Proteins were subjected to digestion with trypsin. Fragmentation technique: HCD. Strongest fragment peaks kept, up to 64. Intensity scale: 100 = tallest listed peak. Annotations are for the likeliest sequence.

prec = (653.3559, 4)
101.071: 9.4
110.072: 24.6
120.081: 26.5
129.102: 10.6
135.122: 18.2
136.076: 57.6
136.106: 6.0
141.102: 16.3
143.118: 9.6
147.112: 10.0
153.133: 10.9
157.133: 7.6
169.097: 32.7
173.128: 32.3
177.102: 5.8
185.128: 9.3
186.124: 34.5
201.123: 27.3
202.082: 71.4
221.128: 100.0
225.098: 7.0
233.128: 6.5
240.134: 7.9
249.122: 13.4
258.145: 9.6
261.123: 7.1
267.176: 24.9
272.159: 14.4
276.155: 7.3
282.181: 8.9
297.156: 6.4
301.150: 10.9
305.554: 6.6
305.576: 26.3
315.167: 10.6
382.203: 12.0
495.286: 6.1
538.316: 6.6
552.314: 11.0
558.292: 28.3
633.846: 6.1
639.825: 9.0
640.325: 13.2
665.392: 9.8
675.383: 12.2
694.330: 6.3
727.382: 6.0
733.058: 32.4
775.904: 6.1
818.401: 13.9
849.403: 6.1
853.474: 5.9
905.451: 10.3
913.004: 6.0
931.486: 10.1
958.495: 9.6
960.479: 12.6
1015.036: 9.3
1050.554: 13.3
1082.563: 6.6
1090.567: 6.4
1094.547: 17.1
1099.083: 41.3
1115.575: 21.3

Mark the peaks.
136.076: immonium Y, 1099.083: y(19)(2+), 733.058: y(19)(3+), 173.128: a(2), 201.123: b(2), 110.072: immonium H, 1094.547: y(9), 272.159: int(AIS), 818.401: y(7), 1050.554: y(18)(2+), 301.150: int(SNV), 129.102: y(1)-18, 315.167: b(3), 931.486: y(8), 147.112: y(1), 258.145: y(2)-18, 958.495: y(16)(2+), 1015.036: y(17)(2+), 282.181: int(PAI), 276.155: y(2), 1090.567: y(19)-17(2+), 297.156: b(3)-18

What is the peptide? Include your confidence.
* ISNVPAISNKLEHLYLNNNSIEK: near certain

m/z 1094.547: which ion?
That peak, m/z 1094.547, is y(9): the last 9 residues (YLNNNSIEK), charge 1+.

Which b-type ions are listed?
b2 and b3.